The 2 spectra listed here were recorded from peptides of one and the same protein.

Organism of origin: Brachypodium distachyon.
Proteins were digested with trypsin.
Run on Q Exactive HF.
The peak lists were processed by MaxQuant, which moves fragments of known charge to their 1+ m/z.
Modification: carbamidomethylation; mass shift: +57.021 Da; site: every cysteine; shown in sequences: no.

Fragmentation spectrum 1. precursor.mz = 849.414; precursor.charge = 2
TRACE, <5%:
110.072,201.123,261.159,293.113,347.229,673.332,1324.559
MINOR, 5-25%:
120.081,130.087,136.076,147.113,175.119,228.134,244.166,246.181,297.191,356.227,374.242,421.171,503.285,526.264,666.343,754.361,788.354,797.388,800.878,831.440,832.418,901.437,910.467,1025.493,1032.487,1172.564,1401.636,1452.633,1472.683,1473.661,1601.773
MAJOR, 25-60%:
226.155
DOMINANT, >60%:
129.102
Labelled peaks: 147.113 y1 +K, 246.181 y2 +V, 374.242 y3 +Q, 503.285 y4 +E, 666.343 y5 +Y, 797.388 y6 +M, 910.467 y7 +L, 1025.493 y8 +D, 1172.564 y9 +F, 1401.636 y11 +ND, 1472.683 y12 +A, 800.878 y13^2 +K, 226.155 b2 +PK, 297.191 b3 +A, 526.264 b5 +ND, 673.332 b6 +F, 788.354 b7 +D, 901.437 b8 +L, 1032.487 b9 +M, 1452.633 b12 +YEQ, 129.102 y1-H2O, 130.087 y1-NH3, 356.227 y3-H2O, 228.134 int QV, 293.113 int YE, 421.171 int YEQ, 120.081 imm. F, 136.076 imm. Y
Sequences that fit:
#1 PKANDFDLMYEQVK, 99%

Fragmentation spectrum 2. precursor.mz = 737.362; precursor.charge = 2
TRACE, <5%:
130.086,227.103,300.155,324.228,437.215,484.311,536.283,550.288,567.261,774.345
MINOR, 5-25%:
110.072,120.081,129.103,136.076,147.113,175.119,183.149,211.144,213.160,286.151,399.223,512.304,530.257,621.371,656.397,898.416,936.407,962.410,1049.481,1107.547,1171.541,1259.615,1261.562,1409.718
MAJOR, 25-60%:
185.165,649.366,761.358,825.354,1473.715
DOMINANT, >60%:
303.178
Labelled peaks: 175.119 y1 +R, 303.178 y2 +Q, 825.354 y6, 962.410 y7 +H, 1261.562 y10 +EGL, 213.160 b2 +VI, 399.223 b4 +EG, 512.304 b5 +L, 649.366 b6 +H, 1171.541 b10, 286.151 y2-NH3, 761.358 y6-CH4SO, 898.416 y7-CH4SO, 1107.547 b10-CH4SO, 185.165 a2, 484.311 a5, 621.371 a6, 1473.715 precursor, 300.155 int IEG, 437.215 int EGLH, 110.072 imm. H, 136.076 imm. Y
Sequences that fit:
#1 VIEGLHPM[Oxidation]YDQR, 95%

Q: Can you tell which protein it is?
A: Phosphoribulokinase (LOC100837995, I1ICV8).

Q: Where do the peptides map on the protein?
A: PKANDFDLMYEQVK (130-143), VIEGLHPMYDQR (176-187).

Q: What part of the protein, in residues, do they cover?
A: Residue count: 26 covered of 404 total (6%).